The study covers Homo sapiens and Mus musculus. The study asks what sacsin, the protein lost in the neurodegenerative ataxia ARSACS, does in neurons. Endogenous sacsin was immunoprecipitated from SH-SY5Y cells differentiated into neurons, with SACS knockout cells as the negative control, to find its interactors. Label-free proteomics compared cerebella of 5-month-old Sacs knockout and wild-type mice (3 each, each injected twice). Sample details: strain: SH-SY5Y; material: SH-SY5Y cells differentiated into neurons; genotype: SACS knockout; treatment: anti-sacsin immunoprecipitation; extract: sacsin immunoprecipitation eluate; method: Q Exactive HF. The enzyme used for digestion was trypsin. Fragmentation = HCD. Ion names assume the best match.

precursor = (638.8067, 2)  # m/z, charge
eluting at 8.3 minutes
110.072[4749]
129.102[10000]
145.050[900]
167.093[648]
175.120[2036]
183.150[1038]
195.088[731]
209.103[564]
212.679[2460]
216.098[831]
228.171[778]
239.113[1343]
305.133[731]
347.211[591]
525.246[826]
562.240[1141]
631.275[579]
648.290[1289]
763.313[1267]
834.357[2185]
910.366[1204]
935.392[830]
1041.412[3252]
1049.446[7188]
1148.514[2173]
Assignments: 175.120 [y1 +R]; 648.290 [y5]; 763.313 [y6 +D]; 834.357 [y7 +A]; 1049.446 [y9 +NT]; 1148.514 [y10 +V]; 228.171 [b2 +KV]
Match: KVNTADQC[Carbamidomethyl]ANR
Confidence: 0.99
Mods: carbamidomethylation on C8; Chemical formula: C49H85N19O19S; Theoretical neutral mass: 1275.5990 Da; Precursor error: -0.1 ppm